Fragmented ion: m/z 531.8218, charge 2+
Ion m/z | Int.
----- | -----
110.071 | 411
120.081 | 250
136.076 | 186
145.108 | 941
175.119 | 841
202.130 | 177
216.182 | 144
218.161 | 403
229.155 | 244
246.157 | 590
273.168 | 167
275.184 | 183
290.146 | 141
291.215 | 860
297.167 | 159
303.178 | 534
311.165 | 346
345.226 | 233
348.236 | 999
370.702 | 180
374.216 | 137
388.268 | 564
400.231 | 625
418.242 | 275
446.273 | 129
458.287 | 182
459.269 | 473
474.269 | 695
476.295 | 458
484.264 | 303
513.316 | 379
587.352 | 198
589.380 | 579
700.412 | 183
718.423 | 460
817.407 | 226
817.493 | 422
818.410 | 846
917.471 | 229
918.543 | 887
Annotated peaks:
y1 +K(+144.10)	291.215
y2 +G	348.236
y3 +Q	476.295
y4 +L	589.380
y5 +E	718.423
y6 +V	817.493
b1 +(+144.10)-T	246.157
b2 +V	345.226
b3 +E	474.269
b4 +L	587.352
y3-H2O	458.287
y3-NH3	459.269
y5-H2O	700.412
a1	218.161
a3	446.273
whole tag	145.108
Best candidate: (+144.10)-TVELQGK(+144.10), secure
Chemical formula: C41[13C]6H83N11[15N]2O14
Matched intensity: 48%
Backbone bonds with an ion: 6 of 6
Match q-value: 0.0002
Protein: Ras-related protein Rab-10 (Rab10, P61027)
Protein's organism: Mus musculus
Neutral mass: 1061.629 Da

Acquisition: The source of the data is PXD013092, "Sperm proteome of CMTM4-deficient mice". In terms of species, the sample is from Mus musculus. Sample details: material: sperm; itraq mix: Cmtm4 knockout and wild type. Proteolysis: trypsin. The peptides were measured on Q Exactive.